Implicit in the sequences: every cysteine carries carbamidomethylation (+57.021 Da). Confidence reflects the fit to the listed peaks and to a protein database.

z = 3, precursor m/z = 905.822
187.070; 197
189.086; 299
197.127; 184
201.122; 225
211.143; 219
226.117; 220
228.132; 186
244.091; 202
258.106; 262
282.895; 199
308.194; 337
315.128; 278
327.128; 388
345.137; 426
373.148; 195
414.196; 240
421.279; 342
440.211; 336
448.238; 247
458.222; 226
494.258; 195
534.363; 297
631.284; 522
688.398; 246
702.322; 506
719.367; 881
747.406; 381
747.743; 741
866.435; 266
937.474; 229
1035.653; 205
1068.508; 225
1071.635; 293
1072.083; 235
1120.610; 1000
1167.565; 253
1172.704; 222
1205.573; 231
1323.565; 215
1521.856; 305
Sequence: TSSSLPPIILLQFLHMAFPQFAEK (prob. 90%)
Mods: none; Elemental formula: C129H199N29O33S; Theoretical neutral mass: 2714.4506 Da; Share of listed intensity explained: 43%; Bonds covered: 9 of 23; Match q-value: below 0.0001; Source protein: Ubiquitin carboxyl-terminal hydrolase (USP14, A0A671Y160); Residues: 166-189; Organism: Sparus aurata; Measured neutral mass: 2714.444 Da; Order not shown by the fragments: T1-S2, S3-L5, P7-L14, P19-Q20, F21-K24
Fragment ions: 494.258 is y4, 719.367 is y6, 866.435 is y7, 937.474 is y8, 1068.508 is y9, 1205.573 is y10, 1072.083 is y18++, 1120.610 is y19++, 189.086 is b2, 258.106 is b3-H2O, 345.137 is b4-H2O, 458.222 is b5-H2O, 308.194 is internal-LPP, 421.279 is internal-LPPI, 534.363 is internal-PPIIL

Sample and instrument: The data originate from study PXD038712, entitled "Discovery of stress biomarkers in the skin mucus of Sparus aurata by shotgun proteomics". Species: Sparus aurata. Cleavage enzyme: trypsin. Data were collected on Q Exactive.